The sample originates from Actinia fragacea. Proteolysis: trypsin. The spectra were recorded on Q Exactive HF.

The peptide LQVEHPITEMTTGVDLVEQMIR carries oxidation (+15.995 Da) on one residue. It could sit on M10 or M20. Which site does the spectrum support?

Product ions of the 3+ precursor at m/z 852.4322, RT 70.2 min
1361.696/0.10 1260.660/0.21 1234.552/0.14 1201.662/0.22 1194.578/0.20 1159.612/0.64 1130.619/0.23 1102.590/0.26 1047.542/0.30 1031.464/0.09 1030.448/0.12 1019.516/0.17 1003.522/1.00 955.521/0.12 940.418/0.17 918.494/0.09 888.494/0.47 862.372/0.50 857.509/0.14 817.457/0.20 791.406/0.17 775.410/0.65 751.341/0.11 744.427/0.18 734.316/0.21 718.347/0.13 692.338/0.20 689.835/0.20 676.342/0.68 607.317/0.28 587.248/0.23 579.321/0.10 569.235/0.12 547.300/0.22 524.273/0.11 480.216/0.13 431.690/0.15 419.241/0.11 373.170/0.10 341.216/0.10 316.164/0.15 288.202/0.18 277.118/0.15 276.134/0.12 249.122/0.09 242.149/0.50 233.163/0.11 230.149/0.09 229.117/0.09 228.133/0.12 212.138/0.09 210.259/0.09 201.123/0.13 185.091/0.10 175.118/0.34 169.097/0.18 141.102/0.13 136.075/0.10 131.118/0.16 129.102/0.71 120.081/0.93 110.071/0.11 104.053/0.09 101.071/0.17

The ion evidence from y5 at 676.342, y6 at 775.410 and y8 at 1003.522 matches a modified M10 and not a modification on M20. Position of the modification: M10. Written out: LQVEHPITEM(ox)TTGVDLVEQMIR.

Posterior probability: 0.99
Fragment matches: y1 at 175.118, y2 at 288.202, y3 at 419.241, y4 at 547.300, y5 at 676.342, y6 at 775.410, y7 at 888.494, y8 at 1003.522, y9 at 1102.590, y10 at 1159.612, y11 at 1260.660, y12 at 1361.696, b2 at 242.149, b3 at 341.216, b5 at 607.317, b7 at 817.457, b8 at 918.494, b9 at 1047.542, b9++ at 524.273, b10 at 1194.578, b12-H2O++ at 689.835, b13-H2O++ at 718.347, a5 at 579.321, int(VE-CO) at 201.123, int(QV) at 228.133, int(VE) at 229.117, int(TGVD) at 373.170, Q immonium at 101.071, M immonium at 104.053, H immonium at 110.071